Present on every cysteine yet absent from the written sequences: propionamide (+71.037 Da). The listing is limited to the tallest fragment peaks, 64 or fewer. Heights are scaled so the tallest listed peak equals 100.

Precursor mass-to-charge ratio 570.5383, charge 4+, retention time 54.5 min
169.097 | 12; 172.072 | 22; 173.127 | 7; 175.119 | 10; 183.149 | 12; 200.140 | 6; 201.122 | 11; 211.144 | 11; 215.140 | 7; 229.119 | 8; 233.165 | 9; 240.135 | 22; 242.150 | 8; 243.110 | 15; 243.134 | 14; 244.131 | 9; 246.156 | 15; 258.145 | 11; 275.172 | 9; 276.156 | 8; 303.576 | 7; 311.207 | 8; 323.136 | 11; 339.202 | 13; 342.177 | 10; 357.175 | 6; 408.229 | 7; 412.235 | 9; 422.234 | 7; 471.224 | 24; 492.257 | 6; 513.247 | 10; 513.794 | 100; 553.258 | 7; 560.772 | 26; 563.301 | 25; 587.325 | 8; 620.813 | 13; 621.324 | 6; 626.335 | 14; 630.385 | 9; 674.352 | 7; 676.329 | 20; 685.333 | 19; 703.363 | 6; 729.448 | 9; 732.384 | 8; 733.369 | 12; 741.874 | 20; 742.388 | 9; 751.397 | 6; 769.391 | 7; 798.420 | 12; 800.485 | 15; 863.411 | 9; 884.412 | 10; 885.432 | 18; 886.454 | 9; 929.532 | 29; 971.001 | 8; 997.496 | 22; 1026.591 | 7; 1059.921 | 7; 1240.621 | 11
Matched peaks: 275.172: y2 +QK | 412.235: y3 +H | 769.391: y6 +EDL | 884.412: y7 +D | 997.496: y8 +L | 563.301: y9^2+ +K | 1240.621: y10 +N[+0.9840] | 620.813: y10^2+ | 685.333: y11^2+ +E | 741.874: y12^2+ +L | 798.420: y13^2+ +L | 885.432: y14^2+ +C | 703.363: y18^3+ | 172.072: b2 +GN | 258.145: y2-17 | 676.329: y11-18^2+ | 733.369: y12-17^2+ | 323.136: b4-17 | 492.257: b6-18 | 240.135: int(PAA) | 242.150: int(AAV) | 339.202: int(PAAV) | 513.247: int(PAAVC) | 626.335: int(PAAVCL)
Match: GNPAAVCLLEN[+0.9840]KLDEDLHQK
ID confidence: confident
Alternatives: none
Mods: deamidation on N11
Precursor error: -1.0 ppm
Backbone bonds with an ion: 12 of 19
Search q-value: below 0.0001
Protein: Phenazine biosynthesis-like domain-containing protein (PBLD, Q2HJF4)
Species: Bos taurus

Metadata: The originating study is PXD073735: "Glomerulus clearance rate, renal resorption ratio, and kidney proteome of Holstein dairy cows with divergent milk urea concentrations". Sample species: Bos taurus. The protease used was trypsin. Instrument for these spectra: Q Exactive HF.